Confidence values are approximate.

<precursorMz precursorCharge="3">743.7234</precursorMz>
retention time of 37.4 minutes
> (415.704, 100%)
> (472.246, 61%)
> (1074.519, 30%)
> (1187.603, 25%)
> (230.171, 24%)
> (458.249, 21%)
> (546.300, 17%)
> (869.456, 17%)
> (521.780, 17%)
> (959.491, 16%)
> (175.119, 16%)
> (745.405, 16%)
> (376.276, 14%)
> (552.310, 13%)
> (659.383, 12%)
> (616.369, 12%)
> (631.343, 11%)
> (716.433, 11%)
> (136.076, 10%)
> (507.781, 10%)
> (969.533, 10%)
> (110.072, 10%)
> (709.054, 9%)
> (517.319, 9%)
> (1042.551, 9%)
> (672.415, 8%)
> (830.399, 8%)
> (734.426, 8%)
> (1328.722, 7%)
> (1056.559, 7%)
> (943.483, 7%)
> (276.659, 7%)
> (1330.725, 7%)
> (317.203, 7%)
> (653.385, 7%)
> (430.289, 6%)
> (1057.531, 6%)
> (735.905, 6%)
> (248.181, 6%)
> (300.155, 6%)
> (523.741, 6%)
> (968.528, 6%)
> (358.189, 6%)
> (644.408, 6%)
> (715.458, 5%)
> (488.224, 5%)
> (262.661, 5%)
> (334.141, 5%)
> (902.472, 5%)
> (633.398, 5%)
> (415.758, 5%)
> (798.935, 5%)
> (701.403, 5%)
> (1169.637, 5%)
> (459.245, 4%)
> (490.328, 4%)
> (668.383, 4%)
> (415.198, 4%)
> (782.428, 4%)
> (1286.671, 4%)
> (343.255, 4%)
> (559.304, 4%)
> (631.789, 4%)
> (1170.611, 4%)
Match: (+229.16)-GQHYDLVLN(+0.98)GNEIGGGSIR 99%
Mods: a TMT 6/10/11-plex tag on the N-terminus and deamidation on N9
Error: +4.3 ppm
Explained intensity: 56%
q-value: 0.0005
From protein: Aspartate--tRNA ligase, mitochondrial (Dars2, Q3KRD0)
Location: 523-541
Observed mass: 2228.148 Da
Peak identities:
y(1) 175.12
y(6) 546.30
y(7) 659.38
y(9) 902.47
y(10) 959.49
y(11) 1074.52
y(12) 1187.60
y(13) 1286.67
b(3) 552.31
b(3)^2 276.66
b(4)^2 358.19
b(5) 830.40
b(5)^2 415.70
b(6) 943.48
b(6)^2 472.25
b(7) 1042.55
b(7)^2 521.78
EIG internal 300.16
immonium H 110.07
immonium Y 136.08
tag ion 230.17

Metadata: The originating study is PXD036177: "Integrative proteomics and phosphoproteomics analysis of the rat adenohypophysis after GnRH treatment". Taxonomy: Rattus norvegicus. Sample details: material: adenohypophysis; multiplexed conditions: negative control and GnRH (gonadorelin) treated. Peptides were generated by digestion with trypsin. Instrument = Q Exactive HF; fragmentation = HCD.